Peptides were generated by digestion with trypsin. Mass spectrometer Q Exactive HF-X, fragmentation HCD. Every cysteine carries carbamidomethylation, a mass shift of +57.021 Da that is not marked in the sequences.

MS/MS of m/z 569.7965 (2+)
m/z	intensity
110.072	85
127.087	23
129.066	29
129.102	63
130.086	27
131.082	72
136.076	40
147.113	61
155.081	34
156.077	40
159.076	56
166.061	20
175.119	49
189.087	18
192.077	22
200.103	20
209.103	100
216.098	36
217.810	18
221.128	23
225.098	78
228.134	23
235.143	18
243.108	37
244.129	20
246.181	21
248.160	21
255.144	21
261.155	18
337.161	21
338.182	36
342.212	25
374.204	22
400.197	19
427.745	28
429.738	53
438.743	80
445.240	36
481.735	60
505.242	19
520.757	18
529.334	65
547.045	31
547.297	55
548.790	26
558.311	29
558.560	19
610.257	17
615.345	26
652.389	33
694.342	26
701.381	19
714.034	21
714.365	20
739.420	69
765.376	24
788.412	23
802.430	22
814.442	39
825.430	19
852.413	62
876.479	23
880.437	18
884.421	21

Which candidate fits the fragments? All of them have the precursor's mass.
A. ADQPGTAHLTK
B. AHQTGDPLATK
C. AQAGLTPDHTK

Which one? B, AHQTGDPLATK.

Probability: 0.99
Interpreted peaks: {"110.072": "H immonium", "129.102": "y1-H2O+", "130.086": "y1-NH3+", "147.113": "y1+", "209.103": "b2+", "248.160": "y2+", "337.161": "b3+", "529.334": "y5+", "610.257": "b6+", "701.381": "y7+", "802.430": "y8+"}